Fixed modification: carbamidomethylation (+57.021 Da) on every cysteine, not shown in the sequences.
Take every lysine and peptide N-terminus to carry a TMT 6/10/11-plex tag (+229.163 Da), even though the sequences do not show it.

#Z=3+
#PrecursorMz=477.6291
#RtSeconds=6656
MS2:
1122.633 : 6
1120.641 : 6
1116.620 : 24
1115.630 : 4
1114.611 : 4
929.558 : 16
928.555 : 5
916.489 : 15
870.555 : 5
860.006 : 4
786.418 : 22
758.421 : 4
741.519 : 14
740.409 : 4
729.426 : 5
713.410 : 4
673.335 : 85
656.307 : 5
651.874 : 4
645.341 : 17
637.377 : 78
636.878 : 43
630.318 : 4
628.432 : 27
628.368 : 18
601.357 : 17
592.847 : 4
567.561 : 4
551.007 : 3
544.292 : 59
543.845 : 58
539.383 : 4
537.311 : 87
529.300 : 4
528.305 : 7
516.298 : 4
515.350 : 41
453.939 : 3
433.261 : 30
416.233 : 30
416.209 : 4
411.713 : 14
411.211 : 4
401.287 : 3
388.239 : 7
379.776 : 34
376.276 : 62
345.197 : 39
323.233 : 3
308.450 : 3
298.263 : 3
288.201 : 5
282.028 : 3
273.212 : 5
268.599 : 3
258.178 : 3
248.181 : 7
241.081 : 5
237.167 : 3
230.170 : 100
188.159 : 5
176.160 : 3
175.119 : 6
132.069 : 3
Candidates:
1) DAQELLRK (confidence 0.98)
Modifications: only the fixed ones
Explained intensity: 57%
Organism: Homo sapiens
Order not fixed by the main ion series: L6-R7
Peak identities:
230.170 cleaved tag
673.335 b4
376.276 y1
544.292 b3
543.845 y7++
515.350 y2-NH3
345.197 b1
379.776 y4++
416.233 b2
628.432 y3-NH3
786.418 b5
645.341 a4
741.519 y4-NH3
388.239 a2
528.305 b7++
656.307 b4-NH3
870.555 y5-NH3
758.421 a5
516.298 a3
323.233 y3++
258.178 y2-NH3++

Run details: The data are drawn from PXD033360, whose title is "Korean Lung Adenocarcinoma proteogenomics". Taxon: Homo sapiens. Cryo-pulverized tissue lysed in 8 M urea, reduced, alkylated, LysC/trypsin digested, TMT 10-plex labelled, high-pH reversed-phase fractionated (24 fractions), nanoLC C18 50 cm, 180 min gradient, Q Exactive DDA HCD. The sample: material: lung tissue; clinical group: never-smoker lung adenocarcinoma without EGFR or ALK alteration; extract: tryptic peptides, high-pH reversed-phase fraction, global proteome; fraction: 4. The enzyme used for digestion was trypsin. The spectra come from Q Exactive, and fragmentation was by HCD.